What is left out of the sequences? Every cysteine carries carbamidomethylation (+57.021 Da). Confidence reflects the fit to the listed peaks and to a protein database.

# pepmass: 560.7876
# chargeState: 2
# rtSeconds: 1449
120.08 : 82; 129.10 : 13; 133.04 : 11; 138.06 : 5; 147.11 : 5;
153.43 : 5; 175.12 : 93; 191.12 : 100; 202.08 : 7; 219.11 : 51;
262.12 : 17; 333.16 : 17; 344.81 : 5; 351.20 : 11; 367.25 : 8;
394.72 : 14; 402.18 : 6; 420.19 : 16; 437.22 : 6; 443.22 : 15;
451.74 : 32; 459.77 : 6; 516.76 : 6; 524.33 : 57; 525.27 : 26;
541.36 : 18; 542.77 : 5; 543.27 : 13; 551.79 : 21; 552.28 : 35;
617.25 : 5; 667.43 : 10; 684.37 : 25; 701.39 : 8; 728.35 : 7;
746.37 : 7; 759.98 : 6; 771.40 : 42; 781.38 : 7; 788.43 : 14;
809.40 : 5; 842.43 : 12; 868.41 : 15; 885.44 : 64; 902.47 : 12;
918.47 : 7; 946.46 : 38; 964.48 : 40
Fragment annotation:
175.12	y1
541.36	y4
701.39	y5
351.20	y5²⁺
788.43	y6
394.72	y6²⁺
902.47	y7
451.74	y7²⁺
525.27	y8²⁺
219.11	b2
333.16	b3
420.19	b4
946.46	b8
524.33	y4-NH3
684.37	y5-NH3
771.40	y6-NH3
885.44	y7-NH3
443.22	y7-NH3²⁺
516.76	y8-NH3²⁺
402.18	b4-H2O
191.12	a2
918.47	a8
551.79	prec-H2O²⁺
552.28	prec-NH3²⁺
202.08	int. NS
262.12	int. FN
367.25	int. PLR
120.08	imm. F
133.04	imm. C(cam)
Rank 1: AFNSCPLRR
Probability correct: 99%
Modified residues: only the fixed ones; Chemical formula: C47H77N17O13S; Bonds covered: 6 of 8; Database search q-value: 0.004; Protein's organism: Trichoplusia ni; Termini: one end was not made by the enzyme

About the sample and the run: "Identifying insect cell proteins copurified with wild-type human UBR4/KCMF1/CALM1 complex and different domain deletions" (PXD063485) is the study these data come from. The sample comes from Trichoplusia ni. Sample conditions: strain: High Five cells; material: purified recombinant human UBR4/KCMF1/CALM1 complex with copurified insect proteins; extract: HisTrap affinity and size-exclusion purification. Enzyme: trypsin. Spectra were recorded on Orbitrap Exploris 480 using HCD fragmentation.